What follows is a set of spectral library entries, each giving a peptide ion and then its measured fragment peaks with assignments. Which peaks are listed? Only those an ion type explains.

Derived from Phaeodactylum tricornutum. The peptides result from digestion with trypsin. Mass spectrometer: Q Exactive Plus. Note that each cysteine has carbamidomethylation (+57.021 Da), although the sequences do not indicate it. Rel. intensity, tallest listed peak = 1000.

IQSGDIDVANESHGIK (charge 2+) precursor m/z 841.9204
129.1022;394 "y1-H2O",
130.0858;65 "y1-NH3",
147.1122;245 "y1",
198.0869;61 "internal QS-H2O",
214.1548;128 "a2",
216.0967;69 "internal QS",
225.1223;405 "b2-NH3",
242.1495;1000 "b2",
244.0919;49 "internal NE",
260.0868;157 "internal SGD",
301.1871;156 "a3",
317.2178;221 "y3",
329.1819;157 "b3",
388.1458;130 "internal QSGD",
454.2779;231 "y4",
483.2170;130 "b5-H2O",
484.1996;61 "b5-NH3",
501.2309;159 "b5",
541.3064;247 "y5",
591.8107;58 "y11(2+)",
670.3478;69 "y6",
721.3477;59 "y14(2+)",
721.8524;70 "y14(2+) 13C",
776.3703;162 "y15-H2O(2+)",
784.3955;252 "y7",
785.3837;49 "y15(2+)",
855.4344;784 "y8",
954.5023;411 "y9",
1069.5255;696 "y10",
1297.6368;116 "y12",
1354.6569;218 "y13",
1424.6495;66 "y14-NH3",
1441.6902;997 "y14"
Certainty: 99%

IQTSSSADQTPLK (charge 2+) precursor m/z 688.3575
101.0709;191 "Q immonium",
129.1018;973 "y1-H2O",
130.0857;125 "y1-NH3",
147.1118;526 "y1",
225.1216;459 "b2-NH3",
242.1485;906 "b2",
343.1967;119 "b3",
357.2464;669 "y3",
458.2936;197 "y4",
586.3514;163 "y5",
1033.5081;174 "y10",
1134.5614;1000 "y11"
Certainty: 99%

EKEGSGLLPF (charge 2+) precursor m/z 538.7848
84.0447;96 "E-H2O immonium",
84.0811;218 "K-NH3 immonium",
86.0967;704 "L/I immonium",
102.0550;72 "a1",
120.0805;272 "F immonium",
183.1488;39 "internal LP-CO",
211.1431;39 "internal LP",
240.1339;65 "b2-H2O",
245.1275;49 "y2-H2O",
258.1437;58 "b2",
263.1379;1000 "y2",
315.1646;15 "internal KEG",
369.1748;41 "b3-H2O",
371.2267;34 "internal SGLL",
426.1938;46 "b4-H2O",
444.2069;26 "b4",
683.3333;30 "b7-H2O",
701.3423;14 "b7",
796.4120;24 "b8-H2O"
Certainty: 99%

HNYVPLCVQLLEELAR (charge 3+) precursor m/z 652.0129
136.0747;716 "Y immonium",
175.1180;485 "y1",
246.1542;135 "y2",
252.1084;140 "b2",
306.1485;218 "b5(2+)",
314.1687;139 "internal ELA",
359.2368;138 "y3",
415.1714;211 "b3",
488.2753;216 "y4",
514.2372;1000 "b4",
599.3090;138 "y5-H2O",
617.3228;382 "y5",
724.3740;374 "b6",
730.4041;648 "y6",
843.4896;453 "y7",
884.3964;255 "b7",
954.5122;75 "y8-NH3",
971.5513;365 "y8",
1070.6118;168 "y9"
Certainty: 99%